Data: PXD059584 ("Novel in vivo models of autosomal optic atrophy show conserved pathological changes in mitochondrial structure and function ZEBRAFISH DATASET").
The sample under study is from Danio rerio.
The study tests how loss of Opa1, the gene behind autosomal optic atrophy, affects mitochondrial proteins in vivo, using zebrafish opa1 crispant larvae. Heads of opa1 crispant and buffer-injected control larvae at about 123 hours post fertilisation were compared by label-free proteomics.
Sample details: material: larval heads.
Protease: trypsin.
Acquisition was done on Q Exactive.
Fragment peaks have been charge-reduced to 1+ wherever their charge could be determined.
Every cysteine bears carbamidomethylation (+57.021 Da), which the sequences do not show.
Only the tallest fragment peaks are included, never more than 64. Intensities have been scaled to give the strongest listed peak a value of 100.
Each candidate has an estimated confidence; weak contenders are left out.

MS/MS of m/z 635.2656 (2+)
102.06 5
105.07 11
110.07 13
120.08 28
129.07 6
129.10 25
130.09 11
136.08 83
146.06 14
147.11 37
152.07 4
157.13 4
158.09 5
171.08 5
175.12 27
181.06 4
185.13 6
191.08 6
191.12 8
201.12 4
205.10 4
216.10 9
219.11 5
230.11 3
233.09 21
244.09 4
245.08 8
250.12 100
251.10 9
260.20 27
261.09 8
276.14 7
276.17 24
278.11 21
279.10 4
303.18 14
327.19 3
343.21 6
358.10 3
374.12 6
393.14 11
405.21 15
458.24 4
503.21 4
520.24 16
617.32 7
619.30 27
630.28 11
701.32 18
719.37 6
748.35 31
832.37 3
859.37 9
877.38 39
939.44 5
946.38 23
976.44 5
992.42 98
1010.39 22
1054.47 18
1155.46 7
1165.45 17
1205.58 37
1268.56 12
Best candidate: NYDEEVDETR [99%]
Modifications: none; Calculated monoisotopic mass: 1268.5157 Da; Matched intensity: 53%; Bond coverage: 8 of 9; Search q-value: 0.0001; Protein match: Titin isoform X1 (ttn.2, A0AC58GHF7); Species: Danio rerio; Observed mass: 1268.517 Da
Peak labels: 102.06 imm E; 136.08 imm Y; 158.09 y1-NH3; 175.12 y1; 245.08 internal DE; 250.12 a2; 251.10 internal YD-CO; 261.09 b2-NH3; 276.17 y2; 278.11 b2; 279.10 internal YD; 374.12 internal DEE; 393.14 b3; 405.21 y3; 503.21 y4-NH3; 520.24 y4; 619.30 y5; 748.35 y6; 859.37 y7-H2O; 877.38 y7; 992.42 y8